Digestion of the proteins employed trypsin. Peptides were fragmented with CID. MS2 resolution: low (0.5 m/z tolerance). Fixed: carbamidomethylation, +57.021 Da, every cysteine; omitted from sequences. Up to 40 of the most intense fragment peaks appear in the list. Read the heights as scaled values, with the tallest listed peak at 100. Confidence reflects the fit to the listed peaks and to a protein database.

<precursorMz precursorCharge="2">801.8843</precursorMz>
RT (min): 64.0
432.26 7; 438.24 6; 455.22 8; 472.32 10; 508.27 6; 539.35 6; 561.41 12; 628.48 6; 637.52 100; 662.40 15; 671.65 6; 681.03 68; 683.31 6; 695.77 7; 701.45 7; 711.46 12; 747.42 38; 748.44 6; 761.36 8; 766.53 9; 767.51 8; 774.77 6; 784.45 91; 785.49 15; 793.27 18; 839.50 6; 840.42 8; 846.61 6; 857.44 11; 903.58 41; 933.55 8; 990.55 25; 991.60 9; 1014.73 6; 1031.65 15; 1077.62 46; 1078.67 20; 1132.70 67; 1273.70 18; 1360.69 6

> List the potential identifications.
{"EISPVSGGDVNEAYR(+10.01)": 0.99}

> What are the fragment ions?
662.40 y5 | 761.36 y6 | 933.55 y8 | 990.55 y9 | 1077.62 y10 | 539.35 y10^2+ | 1273.70 y12 | 637.52 y12^2+ | 1360.69 y13 | 681.03 y13^2+ | 508.27 b5-H2O | 793.27 prec-H2O^2+ | 991.60 y9 M+1 | 1078.67 y10 M+1

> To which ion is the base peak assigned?
What appears at m/z 637.52 is y12^2+, namely the last 12 residues (PVSGGDVNEAYR), charge 2+.